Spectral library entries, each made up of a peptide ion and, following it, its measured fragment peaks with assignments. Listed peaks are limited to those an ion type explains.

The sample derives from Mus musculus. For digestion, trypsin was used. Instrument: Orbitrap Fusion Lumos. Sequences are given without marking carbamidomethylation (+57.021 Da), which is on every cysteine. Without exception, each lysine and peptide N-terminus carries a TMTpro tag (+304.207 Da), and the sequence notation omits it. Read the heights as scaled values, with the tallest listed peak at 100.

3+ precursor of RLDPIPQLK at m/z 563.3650
moz = 101.072 int = 5 ion = imm Q
moz = 305.216 int = 14 ion = intact tag
moz = 339.203 int = 4 ion = internal IPQ
moz = 345.219 int = 100 ion = b3(2+)
moz = 393.746 int = 8 ion = b4(2+)
moz = 451.322 int = 44 ion = y1
moz = 461.315 int = 6 ion = b1
moz = 672.403 int = 20 ion = b3-17
moz = 675.436 int = 4 ion = y3-17
moz = 689.429 int = 32 ion = b3
moz = 692.459 int = 8 ion = y3
moz = 789.518 int = 31 ion = y4
moz = 899.567 int = 7 ion = b5
moz = 999.652 int = 5 ion = y6
Certainty: 0.99

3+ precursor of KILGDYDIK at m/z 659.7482
moz = 136.076 int = 22 ion = imm Y
moz = 305.215 int = 43 ion = intact tag
moz = 369.264 int = 49 ion = b1(2+)
moz = 394.128 int = 10 ion = internal DYD
moz = 425.806 int = 21 ion = b2(2+)
moz = 451.322 int = 100 ion = y1
moz = 482.350 int = 17 ion = b3(2+)
moz = 564.404 int = 77 ion = y2
moz = 568.374 int = 50 ion = b5(2+)
moz = 679.434 int = 23 ion = y3
moz = 707.417 int = 53 ion = b7(2+)
moz = 737.520 int = 30 ion = b1
moz = 842.506 int = 32 ion = y4
moz = 850.594 int = 17 ion = b2
moz = 957.521 int = 13 ion = y5
moz = 1014.548 int = 32 ion = y6
moz = 1127.631 int = 31 ion = y7
moz = 1135.729 int = 12 ion = b5
moz = 1240.721 int = 17 ion = y8
moz = 1413.833 int = 25 ion = b7
Certainty: 0.99

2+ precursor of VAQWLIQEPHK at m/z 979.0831
moz = 110.072 int = 4 ion = imm H
moz = 159.092 int = 3 ion = imm W
moz = 207.125 int = 3 ion = internal PH-28
moz = 235.121 int = 4 ion = internal PH
moz = 305.216 int = 24 ion = intact tag
moz = 376.291 int = 21 ion = a1
moz = 386.183 int = 6 ion = internal AQW
moz = 404.284 int = 41 ion = b1
moz = 428.228 int = 3 ion = internal QWL
moz = 451.322 int = 45 ion = y1
moz = 475.323 int = 25 ion = b2
moz = 575.390 int = 8 ion = a3
moz = 588.383 int = 23 ion = y2
moz = 603.381 int = 51 ion = b3
moz = 685.435 int = 100 ion = y3
moz = 761.463 int = 17 ion = a4
moz = 789.461 int = 47 ion = b4
moz = 796.468 int = 11 ion = y4-18
moz = 814.475 int = 9 ion = y4
moz = 874.553 int = 6 ion = a5
moz = 902.545 int = 46 ion = b5
moz = 924.524 int = 6 ion = y5-18
moz = 925.510 int = 8 ion = y5-17
moz = 942.541 int = 9 ion = y5
moz = 987.638 int = 3 ion = a6
moz = 1015.627 int = 25 ion = b6
moz = 1055.623 int = 12 ion = y6
moz = 1143.687 int = 13 ion = b7
moz = 1168.720 int = 8 ion = y7
moz = 1272.727 int = 11 ion = b8
Certainty: 0.99